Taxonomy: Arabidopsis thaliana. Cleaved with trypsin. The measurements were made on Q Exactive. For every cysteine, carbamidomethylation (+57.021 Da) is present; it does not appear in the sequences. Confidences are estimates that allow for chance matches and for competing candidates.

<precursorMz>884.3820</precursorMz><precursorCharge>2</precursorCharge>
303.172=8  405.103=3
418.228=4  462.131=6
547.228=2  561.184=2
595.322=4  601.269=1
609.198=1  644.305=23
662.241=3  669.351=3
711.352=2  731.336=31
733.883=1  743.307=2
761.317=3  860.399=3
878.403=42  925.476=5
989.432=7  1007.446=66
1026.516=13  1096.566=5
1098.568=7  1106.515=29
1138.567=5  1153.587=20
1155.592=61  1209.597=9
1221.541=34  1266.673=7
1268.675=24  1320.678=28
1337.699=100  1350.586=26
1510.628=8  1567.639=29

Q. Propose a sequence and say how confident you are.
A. SLGCEDVEFSPEDAGR, 99%

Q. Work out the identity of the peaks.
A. [(1007.446, "y9"), (878.403, "y8"), (1221.541, "y11"), (731.336, "y7"), (1567.639, "y14"), (1106.515, "y10"), (1350.586, "y12"), (644.305, "y6"), (1510.628, "y13"), (989.432, "y9-H2O"), (462.131, "internal-GCED"), (662.241, "b6"), (860.399, "y8-H2O"), (761.317, "b7"), (743.307, "b7-H2O")]

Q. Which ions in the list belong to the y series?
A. y6, y7, y8, y9, y10, y11, y12, y13 and y14.

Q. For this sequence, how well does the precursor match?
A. The computed m/z is 884.3781; the error is therefore +4.4 ppm.

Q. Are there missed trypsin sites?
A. Zero missed sites.

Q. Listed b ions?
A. b6 and b7.